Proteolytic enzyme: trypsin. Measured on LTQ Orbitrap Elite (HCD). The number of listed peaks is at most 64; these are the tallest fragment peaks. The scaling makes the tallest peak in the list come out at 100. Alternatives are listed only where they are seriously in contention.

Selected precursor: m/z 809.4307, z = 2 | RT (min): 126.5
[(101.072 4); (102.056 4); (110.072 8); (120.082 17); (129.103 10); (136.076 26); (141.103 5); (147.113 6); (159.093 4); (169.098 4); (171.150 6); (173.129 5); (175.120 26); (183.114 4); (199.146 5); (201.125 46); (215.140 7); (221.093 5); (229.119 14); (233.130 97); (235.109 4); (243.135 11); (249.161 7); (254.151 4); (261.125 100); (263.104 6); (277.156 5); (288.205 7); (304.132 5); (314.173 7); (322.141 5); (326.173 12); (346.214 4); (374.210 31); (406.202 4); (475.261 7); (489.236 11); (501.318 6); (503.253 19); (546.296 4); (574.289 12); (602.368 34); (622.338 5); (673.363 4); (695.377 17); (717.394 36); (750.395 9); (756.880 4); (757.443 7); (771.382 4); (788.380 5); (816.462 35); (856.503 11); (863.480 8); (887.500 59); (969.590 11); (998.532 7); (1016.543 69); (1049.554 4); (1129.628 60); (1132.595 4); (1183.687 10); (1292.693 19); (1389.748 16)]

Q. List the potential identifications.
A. DIPYLEAVDTNVIR (99%)

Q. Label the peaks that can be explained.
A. 175.120 -> y1 | 288.205 -> y2 | 501.318 -> y4 | 602.368 -> y5 | 717.394 -> y6 | 816.462 -> y7 | 887.500 -> y8 | 1016.543 -> y9 | 1129.628 -> y10 | 1292.693 -> y11 | 1389.748 -> y12 | 695.377 -> y12 2+ | 229.119 -> b2 | 326.173 -> b3 | 489.236 -> b4 | 998.532 -> y9-H2O | 201.125 -> a2 | 215.140 -> int(LE-CO) | 233.130 -> int(PY-CO) | 243.135 -> int(LE) | 249.161 -> int(YL-CO) | 261.125 -> int(PY) | 277.156 -> int(YL) | 314.173 -> int(LEA) | 374.210 -> int(IPY) | 406.202 -> int(YLE) | 503.253 -> int(PYLE) | 574.289 -> int(PYLEA) | 673.363 -> int(PYLEAV) | 102.056 -> imm(E) | 136.076 -> imm(Y)
Likely also present: YGTIDVLVNNAGILR, 2+, precursor 809.46. Ions: 221.093 -> b2 | 322.141 -> b3 | 856.503 -> y8 | 969.590 -> y9 | 1183.687 -> y11